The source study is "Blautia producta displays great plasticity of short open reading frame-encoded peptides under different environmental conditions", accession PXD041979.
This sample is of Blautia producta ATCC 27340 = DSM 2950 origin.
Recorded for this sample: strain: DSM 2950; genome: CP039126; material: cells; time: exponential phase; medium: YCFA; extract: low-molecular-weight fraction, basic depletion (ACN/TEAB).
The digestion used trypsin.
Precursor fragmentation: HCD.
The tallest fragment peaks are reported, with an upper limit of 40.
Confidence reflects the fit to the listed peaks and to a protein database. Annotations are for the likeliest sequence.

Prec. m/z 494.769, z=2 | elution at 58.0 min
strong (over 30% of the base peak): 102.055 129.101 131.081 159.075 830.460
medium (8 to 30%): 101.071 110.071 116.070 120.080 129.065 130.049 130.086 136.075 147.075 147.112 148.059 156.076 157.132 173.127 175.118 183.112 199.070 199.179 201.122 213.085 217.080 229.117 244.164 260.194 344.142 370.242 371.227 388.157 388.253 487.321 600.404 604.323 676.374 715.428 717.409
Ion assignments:
| m/z | ion |
|---|---|
| 147.11 | y1 +K |
| 260.19 | y2 +L |
| 388.25 | y3 +Q |
| 487.32 | y4 +V |
| 244.16 | y4 2+ |
| 600.40 | y5 +L |
| 715.43 | y6 +D |
| 830.46 | y7 +D |
| 159.08 | b2 +SA |
| 129.10 | y1-H2O |
| 130.09 | y1-NH3 |
| 370.24 | y3-H2O |
| 371.23 | y3-NH3 |
| 131.08 | a2 |
| 201.12 | int DL-CO |
| 229.12 | int DL |
| 344.14 | int DDL |
| 101.07 | imm Q |
Best match: SADDLVQLK 99%
Calculated mass: 987.5237 Da
Share of listed intensity explained: 58%
Bond coverage: 7 of 8
Protein's organism: Blautia producta
Neutral mass: 987.523 Da
Order not fixed by the main ion series: S1-A2